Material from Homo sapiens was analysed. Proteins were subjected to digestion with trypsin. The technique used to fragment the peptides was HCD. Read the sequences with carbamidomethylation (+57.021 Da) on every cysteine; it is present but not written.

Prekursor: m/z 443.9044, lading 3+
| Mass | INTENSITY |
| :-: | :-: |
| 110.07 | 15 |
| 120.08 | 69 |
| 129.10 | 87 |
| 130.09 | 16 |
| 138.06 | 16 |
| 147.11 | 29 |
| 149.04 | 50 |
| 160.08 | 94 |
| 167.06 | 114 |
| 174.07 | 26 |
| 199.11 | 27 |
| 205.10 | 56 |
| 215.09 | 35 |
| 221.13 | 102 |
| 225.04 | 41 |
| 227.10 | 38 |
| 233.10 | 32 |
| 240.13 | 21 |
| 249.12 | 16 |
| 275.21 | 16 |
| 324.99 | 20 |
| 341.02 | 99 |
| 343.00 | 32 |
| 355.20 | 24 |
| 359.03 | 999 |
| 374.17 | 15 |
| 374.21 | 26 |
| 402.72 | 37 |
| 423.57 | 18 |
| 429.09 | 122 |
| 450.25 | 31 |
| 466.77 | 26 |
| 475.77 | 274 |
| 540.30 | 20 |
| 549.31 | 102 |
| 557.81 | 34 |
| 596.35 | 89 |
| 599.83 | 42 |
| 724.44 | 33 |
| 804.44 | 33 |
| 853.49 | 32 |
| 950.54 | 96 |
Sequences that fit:
1) MTFPEKPSHKK - 0.99
Modifications: none | Calculated mass: 1328.6911 Da | Cleavages seen: 8 of 10 | Observed mass: 1328.691 Da | Order not fixed by the main ion series: P7-H9
Peak identities: 110.07 (immonium H) | 120.08 (immonium F) | 129.10 (y1-H2O+) | 130.09 (y1-NH3+) | 147.11 (y1+) | 205.10 (a2+) | 215.09 (b2-H2O+) | 233.10 (b2+) | 275.21 (y2+) | 355.20 (internal PEK) | 374.17 (internal FPE) | 450.25 (internal KPSH) | 466.77 (y8-H2O++) | 475.77 (y8++) | 540.30 (y9-H2O++) | 549.31 (y9++) | 596.35 (y5+) | 599.83 (y10++) | 724.44 (y6+) | 853.49 (y7+) | 950.54 (y8+)